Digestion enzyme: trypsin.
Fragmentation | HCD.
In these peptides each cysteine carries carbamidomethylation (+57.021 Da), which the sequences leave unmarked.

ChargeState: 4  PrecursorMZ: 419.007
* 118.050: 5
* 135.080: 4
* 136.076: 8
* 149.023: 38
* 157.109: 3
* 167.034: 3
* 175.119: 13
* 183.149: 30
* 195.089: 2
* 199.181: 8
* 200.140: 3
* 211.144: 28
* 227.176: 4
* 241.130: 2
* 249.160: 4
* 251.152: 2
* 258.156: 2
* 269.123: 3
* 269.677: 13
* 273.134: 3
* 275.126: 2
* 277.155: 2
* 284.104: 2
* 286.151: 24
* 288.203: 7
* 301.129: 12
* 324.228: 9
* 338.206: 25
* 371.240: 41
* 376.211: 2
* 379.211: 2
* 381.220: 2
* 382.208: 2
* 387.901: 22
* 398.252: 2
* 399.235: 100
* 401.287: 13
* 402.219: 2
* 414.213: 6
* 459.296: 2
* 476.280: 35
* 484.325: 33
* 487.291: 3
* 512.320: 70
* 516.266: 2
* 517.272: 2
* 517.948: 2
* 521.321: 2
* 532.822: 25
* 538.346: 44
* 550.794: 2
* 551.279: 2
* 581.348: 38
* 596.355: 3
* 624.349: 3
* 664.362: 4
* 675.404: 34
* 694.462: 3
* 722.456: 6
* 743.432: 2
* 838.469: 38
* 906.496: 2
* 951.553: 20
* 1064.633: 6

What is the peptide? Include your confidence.
RELLPLIYHHLLR
Est. probability: 99%
Alternatives: n/a

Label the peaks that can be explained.
399.235 → b3
512.320 → b4
538.346 → y4
371.240 → a3
581.348 → y9^2+
838.469 → y6
476.280 → y7^2+
675.404 → y5
484.325 → a4
183.149 → LP-28 internal
211.144 → LP internal
338.206 → y5^2+
532.822 → y8^2+
286.151 → b2
387.901 → y9^3+
951.553 → y7
401.287 → y3
175.119 → y1
269.677 → y4^2+
301.129 → YH internal
324.228 → LLP internal
199.181 → LL-28 internal
136.076 → immonium Y
288.203 → y2
414.213 → IYH internal
722.456 → b6
1064.633 → y8
227.176 → LL internal
249.160 → IY-28 internal
273.134 → YH-28 internal
624.349 → PLIYH internal
694.462 → a6
269.123 → b2-17
157.109 → y1-18
487.291 → PLIY internal
258.156 → a2
251.152 → HL internal
382.208 → b3-17
275.126 → HH internal
277.155 → IY internal
521.321 → y4-17
381.220 → b3-18

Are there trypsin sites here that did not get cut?
The enzyme failed to cut after R1, giving a count of 1.

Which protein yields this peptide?
Treacle protein (TCOF1, Q13428), residues 8 to 20.

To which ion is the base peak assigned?
m/z: 399.235 | Ion: b3 | Description: the first 3 residues (REL), charge 1+

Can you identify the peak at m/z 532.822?
The identity of the m/z 532.822 peak is y8^2+: the last 8 residues (LIYHHLLR), charge 2+.